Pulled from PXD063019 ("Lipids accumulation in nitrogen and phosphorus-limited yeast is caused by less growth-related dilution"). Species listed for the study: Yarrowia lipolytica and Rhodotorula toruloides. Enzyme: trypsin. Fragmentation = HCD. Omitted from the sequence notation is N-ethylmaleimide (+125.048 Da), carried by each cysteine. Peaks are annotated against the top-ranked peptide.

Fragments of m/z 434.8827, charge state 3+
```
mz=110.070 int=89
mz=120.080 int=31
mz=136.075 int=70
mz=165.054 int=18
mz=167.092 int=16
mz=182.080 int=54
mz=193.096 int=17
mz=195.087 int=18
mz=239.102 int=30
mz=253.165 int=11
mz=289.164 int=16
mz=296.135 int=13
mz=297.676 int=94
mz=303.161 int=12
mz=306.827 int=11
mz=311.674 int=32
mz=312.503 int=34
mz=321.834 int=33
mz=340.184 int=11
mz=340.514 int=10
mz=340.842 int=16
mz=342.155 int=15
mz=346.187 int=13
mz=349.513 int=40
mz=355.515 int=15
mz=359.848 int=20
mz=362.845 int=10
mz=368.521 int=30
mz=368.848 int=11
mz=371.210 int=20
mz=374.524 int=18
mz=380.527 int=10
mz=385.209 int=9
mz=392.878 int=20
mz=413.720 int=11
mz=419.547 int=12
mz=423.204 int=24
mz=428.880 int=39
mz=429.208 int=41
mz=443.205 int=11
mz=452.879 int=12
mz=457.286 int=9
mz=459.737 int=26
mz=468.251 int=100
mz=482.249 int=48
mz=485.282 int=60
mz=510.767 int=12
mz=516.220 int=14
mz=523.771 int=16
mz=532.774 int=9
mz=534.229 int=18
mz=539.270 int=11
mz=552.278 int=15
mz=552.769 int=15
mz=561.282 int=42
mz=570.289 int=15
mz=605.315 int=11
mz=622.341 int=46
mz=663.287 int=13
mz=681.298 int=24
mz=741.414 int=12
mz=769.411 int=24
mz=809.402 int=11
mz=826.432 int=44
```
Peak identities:
mz,ion
182.080,y1
239.102,y2
534.229,y5
681.298,y6
485.282,b4
622.341,b5
311.674,b5^2
769.411,b6
385.209,b6^2
826.432,b7
413.720,b7^2
482.249,b8^2
532.774,b9^2
561.282,b10^2
516.220,y5-H2O
663.287,y6-H2O
253.165,b2-NH3
605.315,b5-NH3
303.161,b5-NH3^2
809.402,b7-NH3
523.771,b9-H2O^2
552.278,b10-H2O^2
552.769,b10-NH3^2
457.286,a4
741.414,a6
428.880,p-H2O^3
429.208,p-NH3^3
167.092,internal GH-CO
195.087,internal GH
296.135,internal GHT
342.155,internal HFG
443.205,internal FGHT
110.070,imm. H
120.080,imm. F
136.075,imm. Y
Best candidate: LRTNHFGHTGY (0.99)
PTMs: none
Chemical formula: C58H83N19O16
Error: -0.2 ppm
Share of listed intensity explained: 58%
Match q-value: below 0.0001
Specificity: one end was not made by the enzyme